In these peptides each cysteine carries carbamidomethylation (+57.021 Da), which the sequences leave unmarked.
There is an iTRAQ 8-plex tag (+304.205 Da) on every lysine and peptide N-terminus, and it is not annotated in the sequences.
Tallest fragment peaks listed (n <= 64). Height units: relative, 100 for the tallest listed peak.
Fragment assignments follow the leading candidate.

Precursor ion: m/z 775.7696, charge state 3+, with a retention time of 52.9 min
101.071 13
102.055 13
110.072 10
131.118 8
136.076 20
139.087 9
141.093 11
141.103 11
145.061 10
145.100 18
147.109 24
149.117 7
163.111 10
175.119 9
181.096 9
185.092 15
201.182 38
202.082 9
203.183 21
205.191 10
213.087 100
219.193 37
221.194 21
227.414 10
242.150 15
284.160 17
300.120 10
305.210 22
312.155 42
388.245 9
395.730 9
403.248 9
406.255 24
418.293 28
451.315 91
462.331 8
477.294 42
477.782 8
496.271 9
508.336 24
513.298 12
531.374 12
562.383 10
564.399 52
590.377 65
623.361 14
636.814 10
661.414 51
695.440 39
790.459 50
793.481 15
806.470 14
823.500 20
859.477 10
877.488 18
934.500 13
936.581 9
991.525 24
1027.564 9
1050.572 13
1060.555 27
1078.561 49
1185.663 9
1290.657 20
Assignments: 101.071 (Q immonium), 102.055 (E immonium), 145.061 (internal SG), 185.092 (internal SP), 202.082 (internal SGG), 213.087 (internal PD), 242.150 (internal LQ), 300.120 (internal SPD), 305.210 (intact tag), 312.155 (internal PDV), 406.255 (b1+), 451.315 (y1+), 477.294 (b2+), 562.383 (a3+), 564.399 (y2+), 590.377 (b3+), 661.414 (b4+), 695.440 (y3+), 790.459 (b5+), 806.470 (y4-NH3+), 823.500 (y4+), 859.477 (b6-H2O+), 877.488 (b6+), 934.500 (b7+), 936.581 (y5+), 991.525 (b8+), 1050.572 (a9+), 1060.555 (b9-H2O+), 1078.561 (b9+)
Candidate sequences:
  TALAESGGSPDVLQMLK: near certain, 99%
Molecular formula: C87[13C]14H173N25[15N]2O32S; Theoretical neutral mass: 2324.2871 Da; Share of listed intensity explained: 63%; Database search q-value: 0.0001; Protein match: Tumor necrosis factor receptor type 1-associated DEATH domain protein (TRADD, A0A452G086); Species: Capra hircus; Neutral mass: 2324.287 Da; Residues whose order the peaks leave open: P10-V12

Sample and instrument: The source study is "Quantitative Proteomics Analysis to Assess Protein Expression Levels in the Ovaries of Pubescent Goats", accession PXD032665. In terms of species, the sample is from Capra hircus. Recorded for this sample: strain: Anhui white goat; material: ovary; itraq mix: prepubertal and pubertal ovaries. For digestion, trypsin was used. MS instrument: Q Exactive HF.